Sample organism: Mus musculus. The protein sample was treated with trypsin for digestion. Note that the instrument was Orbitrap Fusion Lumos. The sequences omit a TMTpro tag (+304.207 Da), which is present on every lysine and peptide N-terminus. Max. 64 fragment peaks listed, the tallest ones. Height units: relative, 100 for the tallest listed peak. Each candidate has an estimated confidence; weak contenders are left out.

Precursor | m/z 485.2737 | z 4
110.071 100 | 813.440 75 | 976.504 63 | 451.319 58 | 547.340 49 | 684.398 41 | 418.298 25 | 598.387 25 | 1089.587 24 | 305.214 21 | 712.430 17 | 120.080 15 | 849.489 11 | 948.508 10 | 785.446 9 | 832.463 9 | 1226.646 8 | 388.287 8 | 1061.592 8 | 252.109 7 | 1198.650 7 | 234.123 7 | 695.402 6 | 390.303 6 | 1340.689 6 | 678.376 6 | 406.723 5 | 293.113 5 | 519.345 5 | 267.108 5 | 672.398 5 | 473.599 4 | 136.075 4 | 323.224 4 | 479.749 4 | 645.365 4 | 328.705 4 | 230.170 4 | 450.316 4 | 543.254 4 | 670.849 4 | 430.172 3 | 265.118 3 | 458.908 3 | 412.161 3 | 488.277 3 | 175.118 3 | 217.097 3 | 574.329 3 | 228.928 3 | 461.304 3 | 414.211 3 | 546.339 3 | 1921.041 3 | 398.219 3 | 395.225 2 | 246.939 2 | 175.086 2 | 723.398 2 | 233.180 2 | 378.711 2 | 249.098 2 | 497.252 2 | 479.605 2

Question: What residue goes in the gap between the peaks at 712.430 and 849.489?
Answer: That is a gap of 137.059, so it matches histidine (H) (residue mass 137.059).

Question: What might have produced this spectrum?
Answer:
  LEHEYIHNFK 99%

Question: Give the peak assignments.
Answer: 110.071 = imm. H, 120.080 = imm. F, 136.075 = imm. Y, 249.098 = int(EH-H2O), 252.109 = int(HN), 265.118 = int(EY-CO), 267.108 = int(EH), 293.113 = int(EY), 305.214 = whole tag, 390.303 = a1+, 398.219 = b4-H2O++, 412.161 = int(HEY-H2O), 414.211 = int(YIH), 418.298 = b1+, 430.172 = int(HEY), 451.319 = y1+, 479.749 = b5-H2O++, 519.345 = a2+, 543.254 = int(HEYI), 547.340 = b2+, 598.387 = y2+, 670.849 = b8++, 684.398 = b3+, 695.402 = y3-NH3+, 712.430 = y3+, 785.446 = a4+, 813.440 = b4+, 832.463 = y4-NH3+, 849.489 = y4+, 948.508 = a5+, 976.504 = b5+, 1061.592 = a6+, 1089.587 = b6+, 1198.650 = a7+, 1226.646 = b7+, 1340.689 = b8+

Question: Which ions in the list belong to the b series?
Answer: b1, b2, b3, b4, b5, b6, b7 and b8.

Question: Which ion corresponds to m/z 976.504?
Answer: The peak at m/z 976.504 belongs to b5+, i.e. the first 5 residues (LEHEY), charge 1+.

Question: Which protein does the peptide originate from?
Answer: Microtubule-associated protein RP/EB family member 2 (Mapre2, Q8R001), residues 109 to 118; the same sequence is also encoded elsewhere (other genes: 1).

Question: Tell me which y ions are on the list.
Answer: y1, y2, y3 and y4.